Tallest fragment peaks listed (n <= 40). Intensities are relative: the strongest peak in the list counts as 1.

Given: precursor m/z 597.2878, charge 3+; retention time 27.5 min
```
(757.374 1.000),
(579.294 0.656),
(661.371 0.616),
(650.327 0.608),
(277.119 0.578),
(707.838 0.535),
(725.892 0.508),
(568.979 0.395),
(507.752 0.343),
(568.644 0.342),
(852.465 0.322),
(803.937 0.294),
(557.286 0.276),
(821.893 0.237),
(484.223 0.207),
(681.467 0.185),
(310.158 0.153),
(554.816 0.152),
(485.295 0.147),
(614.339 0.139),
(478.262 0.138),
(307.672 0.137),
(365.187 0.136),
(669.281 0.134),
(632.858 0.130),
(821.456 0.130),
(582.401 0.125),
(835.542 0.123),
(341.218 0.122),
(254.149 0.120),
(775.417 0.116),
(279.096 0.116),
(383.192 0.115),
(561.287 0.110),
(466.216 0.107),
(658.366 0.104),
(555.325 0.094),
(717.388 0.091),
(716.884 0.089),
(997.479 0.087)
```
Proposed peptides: {"FEVDWVGLDDEPGRR": "99%"}
PTMs: none
Elemental formula: C79H116N22O26
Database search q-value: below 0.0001
Order not fixed by the main ion series: G7-D9, P12-R15
Annotated peaks: {"b2": 277.119, "y5^2+": 307.672, "y6^2+": 365.187, "y4": 485.295, "y9^2+": 507.752, "y10^2+": 557.286, "y5": 614.339, "y11^2+": 650.327, "y12^2+": 707.838, "y13^2+": 757.374, "y14^2+": 821.893, "y9-NH3": 997.479}
Likely also present: LKNLLVPGVEGGVTVHIPTRER (4+, m/z 596.85): b5 582.401, y5 658.366, b6 681.467, b8 835.542

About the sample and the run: The specimen is from Myxococcus xanthus. The study asks how the diguanylate cyclase DmxA is recruited to the cell division site in Myxococcus xanthus and how its cytokinesis-timed c-di-GMP burst yields phenotypically similar daughter cells. Proximity labelling with miniTurbo-tagged baits (DmxA, FtsK) versus an sfGFP-miniTurbo control was used in cephalexin-treated cells to find divisome partners. Cleavage enzyme: trypsin. Run on Orbitrap Exploris 480, fragmented with HCD.